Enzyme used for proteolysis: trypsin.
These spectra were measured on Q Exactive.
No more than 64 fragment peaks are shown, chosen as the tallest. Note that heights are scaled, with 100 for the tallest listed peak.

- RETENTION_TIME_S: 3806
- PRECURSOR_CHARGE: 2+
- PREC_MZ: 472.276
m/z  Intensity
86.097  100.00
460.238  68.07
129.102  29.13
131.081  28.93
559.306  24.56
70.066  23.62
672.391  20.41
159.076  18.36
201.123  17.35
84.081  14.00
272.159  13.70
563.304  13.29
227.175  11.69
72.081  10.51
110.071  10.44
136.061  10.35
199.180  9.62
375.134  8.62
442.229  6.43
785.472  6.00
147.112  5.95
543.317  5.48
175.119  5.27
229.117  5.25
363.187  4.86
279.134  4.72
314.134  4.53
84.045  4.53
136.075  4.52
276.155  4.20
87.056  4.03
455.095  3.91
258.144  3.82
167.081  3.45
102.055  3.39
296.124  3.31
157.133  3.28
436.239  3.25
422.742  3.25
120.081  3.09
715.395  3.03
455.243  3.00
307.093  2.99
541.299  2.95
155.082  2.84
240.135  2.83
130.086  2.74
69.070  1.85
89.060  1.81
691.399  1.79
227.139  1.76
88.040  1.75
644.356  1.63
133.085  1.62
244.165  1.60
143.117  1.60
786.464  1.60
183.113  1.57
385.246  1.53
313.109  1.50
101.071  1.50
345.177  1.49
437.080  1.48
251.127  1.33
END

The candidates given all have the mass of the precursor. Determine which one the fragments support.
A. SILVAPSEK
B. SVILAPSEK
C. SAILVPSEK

Candidate C. Matched b and y ion counts: 5 for A, 5 for B and 10 for C.

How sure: 99%
Marked peaks:
* 70.066 = imm(P)
* 72.081 = imm(V)
* 84.045 = imm(E-H2O)
* 84.081 = imm(K-NH3)
* 86.097 = imm(L/I)
* 102.055 = imm(E)
* 129.102 = y_1-H2O+
* 130.086 = y_1-NH3+
* 131.081 = a_2+
* 147.112 = y_1+
* 159.076 = b_2+
* 199.180 = IL-CO internal
* 227.175 = IL internal
* 244.165 = a_3+
* 258.144 = y_2-H2O+
* 272.159 = b_3+
* 276.155 = y_2+
* 296.124 = PSE-H2O internal
* 314.134 = PSE internal
* 345.177 = y_3-H2O+
* 363.187 = y_3+
* 385.246 = b_4+
* 442.229 = y_4-H2O+
* 460.238 = y_4+
* 541.299 = y_5-H2O+
* 559.306 = y_5+
* 672.391 = y_6+
* 785.472 = y_7+